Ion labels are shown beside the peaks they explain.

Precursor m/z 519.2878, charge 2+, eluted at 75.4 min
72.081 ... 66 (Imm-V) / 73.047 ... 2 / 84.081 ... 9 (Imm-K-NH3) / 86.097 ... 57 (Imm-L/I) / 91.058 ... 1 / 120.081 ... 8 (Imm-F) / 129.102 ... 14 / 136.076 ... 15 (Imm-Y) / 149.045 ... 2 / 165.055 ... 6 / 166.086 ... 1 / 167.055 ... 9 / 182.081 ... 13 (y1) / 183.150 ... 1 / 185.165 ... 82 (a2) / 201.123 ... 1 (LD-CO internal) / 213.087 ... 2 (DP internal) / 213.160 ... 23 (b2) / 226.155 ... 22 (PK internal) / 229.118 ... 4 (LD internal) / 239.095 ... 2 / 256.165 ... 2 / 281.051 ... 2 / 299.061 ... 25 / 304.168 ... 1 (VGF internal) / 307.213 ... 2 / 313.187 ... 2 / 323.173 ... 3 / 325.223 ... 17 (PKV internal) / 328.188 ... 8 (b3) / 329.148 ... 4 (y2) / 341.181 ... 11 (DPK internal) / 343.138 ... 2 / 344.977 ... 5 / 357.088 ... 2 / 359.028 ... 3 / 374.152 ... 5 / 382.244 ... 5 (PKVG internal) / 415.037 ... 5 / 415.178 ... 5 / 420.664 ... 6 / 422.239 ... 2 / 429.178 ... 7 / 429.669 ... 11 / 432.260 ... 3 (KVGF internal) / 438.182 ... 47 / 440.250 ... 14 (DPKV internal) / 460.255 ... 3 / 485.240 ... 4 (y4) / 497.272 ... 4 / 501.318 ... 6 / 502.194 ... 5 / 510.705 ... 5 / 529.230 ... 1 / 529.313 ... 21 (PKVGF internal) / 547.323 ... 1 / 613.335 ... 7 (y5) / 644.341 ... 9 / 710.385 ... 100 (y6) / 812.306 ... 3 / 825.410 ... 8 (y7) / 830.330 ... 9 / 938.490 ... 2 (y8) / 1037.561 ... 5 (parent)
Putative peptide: VLDPKVGFY
ID confidence: very high, 99%
Could also be: nothing close
Monoisotopic mass: 1036.5593 Da | Precursor mass error: +1.7 ppm | Bond coverage: 7 of 8 | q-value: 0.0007 | Order taken from the database: V6-G7

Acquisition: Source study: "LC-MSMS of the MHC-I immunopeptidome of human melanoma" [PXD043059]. Sample organism: Homo sapiens. Recorded for this sample: extract: MHC class I immunoprecipitated peptides. No protease was added before measurement. Run on orbitrap.